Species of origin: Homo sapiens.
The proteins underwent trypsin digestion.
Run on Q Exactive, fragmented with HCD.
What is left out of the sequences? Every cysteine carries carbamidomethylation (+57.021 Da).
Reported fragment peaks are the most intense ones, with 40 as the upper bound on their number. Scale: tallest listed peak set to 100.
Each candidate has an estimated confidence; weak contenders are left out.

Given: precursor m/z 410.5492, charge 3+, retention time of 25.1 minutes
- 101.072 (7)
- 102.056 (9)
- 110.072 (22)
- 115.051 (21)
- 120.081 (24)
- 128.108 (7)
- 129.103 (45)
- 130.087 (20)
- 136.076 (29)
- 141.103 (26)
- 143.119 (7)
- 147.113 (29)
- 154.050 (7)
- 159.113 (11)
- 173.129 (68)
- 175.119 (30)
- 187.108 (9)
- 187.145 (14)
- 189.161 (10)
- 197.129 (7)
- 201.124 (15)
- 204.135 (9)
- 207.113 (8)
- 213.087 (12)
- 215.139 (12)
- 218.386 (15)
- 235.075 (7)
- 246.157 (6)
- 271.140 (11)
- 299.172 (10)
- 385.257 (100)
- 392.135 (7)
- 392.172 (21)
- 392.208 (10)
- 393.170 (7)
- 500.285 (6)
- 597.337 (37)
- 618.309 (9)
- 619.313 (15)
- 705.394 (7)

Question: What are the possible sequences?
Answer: {"VSM[Oxidation]GK[GG]PDPLR": "near certain"}

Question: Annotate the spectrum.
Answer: 385.257: y3; 597.337: y5; 175.119: y1; 159.113: a2; 299.172: y5(2+); 187.108: b2; 500.285: y4

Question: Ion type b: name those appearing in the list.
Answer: b2.